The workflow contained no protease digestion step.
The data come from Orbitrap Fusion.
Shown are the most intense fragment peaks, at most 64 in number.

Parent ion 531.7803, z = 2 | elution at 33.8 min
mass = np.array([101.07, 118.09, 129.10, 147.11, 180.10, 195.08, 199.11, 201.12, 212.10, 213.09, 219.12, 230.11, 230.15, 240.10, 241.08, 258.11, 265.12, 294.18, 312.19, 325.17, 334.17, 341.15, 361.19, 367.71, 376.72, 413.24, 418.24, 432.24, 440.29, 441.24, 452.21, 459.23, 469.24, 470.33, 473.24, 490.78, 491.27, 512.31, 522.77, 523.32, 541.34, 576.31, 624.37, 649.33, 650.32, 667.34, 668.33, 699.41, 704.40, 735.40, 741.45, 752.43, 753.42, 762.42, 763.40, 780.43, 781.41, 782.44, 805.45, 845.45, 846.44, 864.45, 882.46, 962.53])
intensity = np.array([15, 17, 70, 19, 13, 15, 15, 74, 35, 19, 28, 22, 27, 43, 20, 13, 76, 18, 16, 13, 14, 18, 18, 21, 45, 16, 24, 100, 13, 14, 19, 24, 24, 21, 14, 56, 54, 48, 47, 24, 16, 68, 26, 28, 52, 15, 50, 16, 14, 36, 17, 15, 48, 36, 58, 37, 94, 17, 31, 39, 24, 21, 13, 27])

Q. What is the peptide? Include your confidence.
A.
- QETKPTIM[Oxidation]V, 99%

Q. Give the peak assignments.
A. 101.07 [a1] | 118.09 [y1] | 201.12 [y2-CH4SO] | 230.11 [a2] | 240.10 [b2-H2O] | 241.08 [b2-NH3] | 258.11 [b2] | 265.12 [y2] | 294.18 [int(PTI-H2O)] | 312.19 [int(PTI)] | 334.17 [b6-H2O²⁺] | 341.15 [b3-H2O] | 440.29 [int(KPTI)] | 459.23 [int(PTIM[Oxidation])] | 469.24 [b4-H2O] | 473.24 [b8²⁺] | 512.31 [y5-CH4SO] | 522.77 [precursor-H2O²⁺] | 576.31 [y5] | 667.34 [b6-H2O] | 668.33 [b6-NH3] | 704.40 [y6] | 741.45 [y7-CH4SO] | 780.43 [b7-H2O] | 781.41 [b7-NH3] | 805.45 [y7]

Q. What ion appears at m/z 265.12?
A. The peak at m/z 265.12 belongs to y2, i.e. the last 2 residues (MV), charge 1+.

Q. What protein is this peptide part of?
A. DNA polymerase epsilon catalytic subunit A (POLE, Q07864), residues 352 to 360.